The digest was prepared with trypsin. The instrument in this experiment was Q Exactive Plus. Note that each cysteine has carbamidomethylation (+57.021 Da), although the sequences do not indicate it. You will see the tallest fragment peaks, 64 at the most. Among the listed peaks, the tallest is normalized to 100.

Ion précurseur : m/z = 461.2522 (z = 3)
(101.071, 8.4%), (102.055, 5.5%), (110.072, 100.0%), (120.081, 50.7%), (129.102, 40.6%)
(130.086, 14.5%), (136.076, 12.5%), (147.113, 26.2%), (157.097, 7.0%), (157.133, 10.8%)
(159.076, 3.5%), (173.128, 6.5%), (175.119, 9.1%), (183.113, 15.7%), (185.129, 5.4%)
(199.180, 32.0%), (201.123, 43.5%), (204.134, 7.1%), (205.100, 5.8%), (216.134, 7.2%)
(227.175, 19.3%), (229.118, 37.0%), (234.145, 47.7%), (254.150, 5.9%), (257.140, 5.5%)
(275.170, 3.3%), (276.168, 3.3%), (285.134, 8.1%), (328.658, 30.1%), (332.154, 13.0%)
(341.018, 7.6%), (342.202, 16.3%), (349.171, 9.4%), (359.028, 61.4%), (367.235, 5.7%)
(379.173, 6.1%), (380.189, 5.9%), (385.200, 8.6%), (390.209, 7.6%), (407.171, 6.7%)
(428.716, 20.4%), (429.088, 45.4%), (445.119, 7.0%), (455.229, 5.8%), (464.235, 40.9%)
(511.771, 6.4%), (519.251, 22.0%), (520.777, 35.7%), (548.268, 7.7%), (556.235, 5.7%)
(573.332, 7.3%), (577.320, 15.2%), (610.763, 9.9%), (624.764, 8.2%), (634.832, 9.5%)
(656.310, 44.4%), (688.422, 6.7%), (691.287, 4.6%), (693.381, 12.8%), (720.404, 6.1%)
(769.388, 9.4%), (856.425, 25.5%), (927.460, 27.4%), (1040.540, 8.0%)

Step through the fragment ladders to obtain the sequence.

Precursor (3+) at m/z 461.2522: neutral mass 1380.735 Da.

y-ion series, C-terminus onward, starting at 19.018 (water plus a proton):
y1 175.119: +156.101 = R
y2 276.168: +101.049 = T
y3 390.209: +114.041 = N
y4 519.251: +129.042 = E
y5 656.310: +137.059 = H
y6 769.388: +113.078 = L/I
y7 856.425: +87.037 = S
y8 927.460: +71.035 = A
y9 1040.540: +113.080 = L/I
Mass difference, last y ion to MH+: 341.20 = a gap, not read here

b series, read from the N-terminus, beginning at a proton (1.007):
b2 229.118: +228.111 = tentatively D + L/I, or E + V, or M + P, order unknown
b3 342.202: +113.084 = L/I

These steps get as far as <228.111>LLASLHENTR, leaving the gaps open. Any L could be I.

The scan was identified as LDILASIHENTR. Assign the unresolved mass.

228.111 = LD (calculated 228.111)
Total: 1380.736 Da calculated, 1380.735 Da from the precursor.

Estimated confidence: firm, 99%
Ions assigned:
* 175.119 = y1
* 276.168 = y2
* 390.209 = y3
* 519.251 = y4
* 656.310 = y5
* 328.658 = y5 2+
* 769.388 = y6
* 385.200 = y6 2+
* 856.425 = y7
* 428.716 = y7 2+
* 927.460 = y8
* 464.235 = y8 2+
* 1040.540 = y9
* 520.777 = y9 2+
* 577.320 = y10 2+
* 634.832 = y11 2+
* 229.118 = b2
* 342.202 = b3
* 455.229 = y8-H2O 2+
* 511.771 = y9-H2O 2+
* 201.123 = a2
* 157.133 = internal-LA-CO
* 159.076 = internal-AS
* 185.129 = internal-LA
* 199.180 = internal-IL-CO
* 227.175 = internal-IL
* 380.189 = internal-IHE
* 102.055 = immonium E
* 110.072 = immonium H